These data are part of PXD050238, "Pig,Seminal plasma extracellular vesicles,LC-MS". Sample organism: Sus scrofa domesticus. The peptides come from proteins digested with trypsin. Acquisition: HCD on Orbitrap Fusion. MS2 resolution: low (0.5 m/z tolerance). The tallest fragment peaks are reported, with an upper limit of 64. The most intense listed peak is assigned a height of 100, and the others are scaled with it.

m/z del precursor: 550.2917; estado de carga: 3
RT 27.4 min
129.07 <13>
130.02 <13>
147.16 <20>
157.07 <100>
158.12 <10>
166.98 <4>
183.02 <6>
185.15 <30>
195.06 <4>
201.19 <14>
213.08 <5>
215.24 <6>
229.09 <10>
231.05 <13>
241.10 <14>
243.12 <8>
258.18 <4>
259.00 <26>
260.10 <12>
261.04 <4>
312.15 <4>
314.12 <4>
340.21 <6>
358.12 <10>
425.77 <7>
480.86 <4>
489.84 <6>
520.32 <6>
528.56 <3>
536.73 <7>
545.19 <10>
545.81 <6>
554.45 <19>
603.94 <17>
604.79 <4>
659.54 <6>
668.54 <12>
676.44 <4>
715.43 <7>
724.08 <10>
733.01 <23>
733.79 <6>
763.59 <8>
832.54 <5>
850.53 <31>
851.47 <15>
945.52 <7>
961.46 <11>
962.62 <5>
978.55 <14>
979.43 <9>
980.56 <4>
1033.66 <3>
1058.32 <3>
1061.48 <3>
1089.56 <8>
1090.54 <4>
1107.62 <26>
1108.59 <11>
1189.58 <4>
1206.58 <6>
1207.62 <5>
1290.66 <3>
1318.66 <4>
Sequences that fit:
- ALEEVEQSSRPYLK	almost certain
Modifications: none
Chemical formula: C72H117N19O25
Precursor error: +3.9 ppm
Intensity explained: 62%
Bond coverage: 10 of 13
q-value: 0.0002
Neutral mass: 1647.853 Da
Peak labels: 129.07 is y(1)-H2O; 147.16 is y(1); 157.07 is a(2); 185.15 is b(2); 243.12 is y(2)-NH3; 314.12 is b(3); 425.77 is y(7)²⁺; 480.86 is y(8)-H2O²⁺; 489.84 is y(8)²⁺; 520.32 is y(4); 554.45 is y(9)²⁺; 603.94 is y(10)²⁺; 668.54 is y(11)²⁺; 676.44 is y(5); 724.08 is y(12)-H2O²⁺; 733.01 is y(12)²⁺; 763.59 is y(6); 832.54 is y(7)-H2O; 850.53 is y(7); 851.47 is y(7) M+1; 978.55 is y(8); 979.43 is y(8) M+1; 1089.56 is y(9)-H2O; 1107.62 is y(9); 1108.59 is y(9) M+1; 1206.58 is y(10); 1207.62 is y(10) M+1; 1318.66 is y(11)-NH3